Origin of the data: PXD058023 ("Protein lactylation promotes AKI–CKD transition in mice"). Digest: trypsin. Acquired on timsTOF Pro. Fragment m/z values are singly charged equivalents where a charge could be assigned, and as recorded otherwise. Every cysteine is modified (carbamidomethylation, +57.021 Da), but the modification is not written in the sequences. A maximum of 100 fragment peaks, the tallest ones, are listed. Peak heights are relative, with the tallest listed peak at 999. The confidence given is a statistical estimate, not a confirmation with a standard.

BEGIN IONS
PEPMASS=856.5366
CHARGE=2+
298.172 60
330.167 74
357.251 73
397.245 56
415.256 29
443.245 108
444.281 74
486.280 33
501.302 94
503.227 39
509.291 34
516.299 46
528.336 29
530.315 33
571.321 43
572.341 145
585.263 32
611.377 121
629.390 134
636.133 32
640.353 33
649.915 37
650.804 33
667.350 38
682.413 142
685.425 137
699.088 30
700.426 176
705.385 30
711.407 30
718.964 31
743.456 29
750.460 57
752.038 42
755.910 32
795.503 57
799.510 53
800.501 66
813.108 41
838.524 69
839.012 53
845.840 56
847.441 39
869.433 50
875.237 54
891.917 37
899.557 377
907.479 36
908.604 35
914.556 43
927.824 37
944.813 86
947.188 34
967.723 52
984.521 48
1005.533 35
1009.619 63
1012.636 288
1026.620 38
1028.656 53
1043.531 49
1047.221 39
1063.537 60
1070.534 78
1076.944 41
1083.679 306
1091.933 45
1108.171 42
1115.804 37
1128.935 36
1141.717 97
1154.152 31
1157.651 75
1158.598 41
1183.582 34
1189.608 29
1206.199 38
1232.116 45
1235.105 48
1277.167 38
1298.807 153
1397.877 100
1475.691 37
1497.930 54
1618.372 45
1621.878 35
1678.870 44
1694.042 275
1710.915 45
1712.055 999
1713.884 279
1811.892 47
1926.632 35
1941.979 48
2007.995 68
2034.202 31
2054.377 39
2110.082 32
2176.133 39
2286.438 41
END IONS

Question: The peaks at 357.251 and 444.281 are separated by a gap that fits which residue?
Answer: That is a gap of 87.030, so it matches serine (S) (residue mass 87.032).

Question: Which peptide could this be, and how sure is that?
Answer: {"LTTVK(+86.04)ALTLIAGSPLK": 0.90}

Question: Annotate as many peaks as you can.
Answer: y3 357.251, y4 444.281, y5 501.302, y6 572.341, y7 685.425, y9 899.557, y10 1012.636, y11 1083.679, y14 1497.930, b4 415.256, b5 629.390, b6 700.426, b8 914.556, b4-H2O 397.245, b5-H2O 611.377, b6-H2O 682.413, b7-H2O 795.503, precursor 1712.055

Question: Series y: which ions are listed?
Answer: y3, y4, y5, y6, y7, y9, y10, y11 and y14.

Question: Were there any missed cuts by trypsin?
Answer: Zero.

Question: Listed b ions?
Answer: b4, b5, b6 and b8.